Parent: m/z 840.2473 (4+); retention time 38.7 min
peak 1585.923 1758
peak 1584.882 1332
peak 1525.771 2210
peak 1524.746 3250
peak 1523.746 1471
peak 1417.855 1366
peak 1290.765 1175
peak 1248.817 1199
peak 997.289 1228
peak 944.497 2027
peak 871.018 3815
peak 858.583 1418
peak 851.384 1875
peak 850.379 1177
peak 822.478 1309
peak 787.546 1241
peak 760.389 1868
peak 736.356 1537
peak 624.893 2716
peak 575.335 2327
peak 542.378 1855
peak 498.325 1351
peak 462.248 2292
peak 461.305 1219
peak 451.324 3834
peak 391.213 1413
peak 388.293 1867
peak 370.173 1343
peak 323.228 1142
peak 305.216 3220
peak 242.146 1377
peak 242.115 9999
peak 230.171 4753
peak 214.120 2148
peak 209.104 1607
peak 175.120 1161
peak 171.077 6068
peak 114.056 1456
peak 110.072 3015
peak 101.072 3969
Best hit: [Acetyl]-AGAQPGVHALQLK[TMTpro]PVC[Carbamidomethyl]VSDSLK[TMTpro]K[TMTpro]
Conf.: secure
Precursor error: +5.3 ppm
Intensity explained: 63%
Bonds covered: 11 of 22
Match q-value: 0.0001
Organism: Mus musculus
Peak assignments:
101.072  imm(Q)
110.072  imm(H)
114.056  b1
171.077  b2
209.104  internal-HA
214.120  a3
242.115  b3
305.216  whole tag
370.173  b4
391.213  internal-PGVH
451.324  y1
462.248  internal-PGVHA
542.378  y4²⁺
575.335  internal-PGVHAL
760.389  b8
787.546  internal-LQLK[TMTpro]
822.478  y9²⁺
871.018  y10²⁺
944.497  b10
1417.855  y17²⁺
1585.923  y21-NH3²⁺

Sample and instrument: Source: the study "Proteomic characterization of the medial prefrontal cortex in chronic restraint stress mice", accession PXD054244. Organism of origin: Mus musculus. Conditions of this sample: material: medial prefrontal cortex. Cleavage enzyme: trypsin. The spectra were recorded on Orbitrap Fusion Lumos.